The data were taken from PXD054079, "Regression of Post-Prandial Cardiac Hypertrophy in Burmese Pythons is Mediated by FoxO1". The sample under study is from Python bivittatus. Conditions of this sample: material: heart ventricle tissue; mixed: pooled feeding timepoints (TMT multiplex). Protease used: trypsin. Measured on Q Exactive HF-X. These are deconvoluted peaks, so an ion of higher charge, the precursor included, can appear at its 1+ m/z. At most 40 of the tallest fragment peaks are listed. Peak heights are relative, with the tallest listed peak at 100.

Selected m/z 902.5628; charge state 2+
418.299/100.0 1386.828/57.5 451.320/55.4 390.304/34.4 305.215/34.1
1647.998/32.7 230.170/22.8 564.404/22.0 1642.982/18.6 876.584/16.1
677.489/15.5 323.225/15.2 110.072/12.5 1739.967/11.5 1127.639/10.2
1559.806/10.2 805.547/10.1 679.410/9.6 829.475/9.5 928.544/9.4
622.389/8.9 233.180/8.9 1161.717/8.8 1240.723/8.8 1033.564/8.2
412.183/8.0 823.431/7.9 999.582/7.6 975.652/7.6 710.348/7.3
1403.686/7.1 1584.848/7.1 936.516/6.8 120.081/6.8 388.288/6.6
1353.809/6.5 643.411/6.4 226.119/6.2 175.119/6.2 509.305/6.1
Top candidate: (tmtpro)-LPQGEVAQLIK(tmtpro)
Probability: 99%
Lower-ranked matches: -
Chemical formula: C70[13C]14H144N16[15N]4O22; Cleavages seen: 8 of 10; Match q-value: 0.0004; Protein: non-specific serine/threonine protein kinase (SIK3, A0A9F5IA07); Position in protein: 951-961; Precursor neutral mass: 1803.111 Da
Ions assigned:
418.299/100.0(b1) 1386.828/57.5(y10) 451.320/55.4(y1) 390.304/34.4(a1) 305.215/34.1(intact tag)
1647.998/32.7(n/a) 230.170/22.8(n/a) 564.404/22.0(y2) 1642.982/18.6(n/a) 876.584/16.1(y5)
677.489/15.5(y3) 323.225/15.2(n/a) 110.072/12.5(n/a) 1739.967/11.5(n/a) 1127.639/10.2(b8)
1559.806/10.2(n/a) 805.547/10.1(y4) 679.410/9.6(n/a) 829.475/9.5(b5) 928.544/9.4(b6)
622.389/8.9(n/a) 233.180/8.9(n/a) 1161.717/8.8(y8) 1240.723/8.8(b9) 1033.564/8.2(n/a)
412.183/8.0(internal PQGE) 823.431/7.9(n/a) 999.582/7.6(b7) 975.652/7.6(y6) 710.348/7.3(n/a)
1403.686/7.1(n/a) 1584.848/7.1(n/a) 936.516/6.8(n/a) 120.081/6.8(n/a) 388.288/6.6(n/a)
1353.809/6.5(b10) 643.411/6.4(b3) 226.119/6.2(internal PQ) 175.119/6.2(n/a) 509.305/6.1(n/a)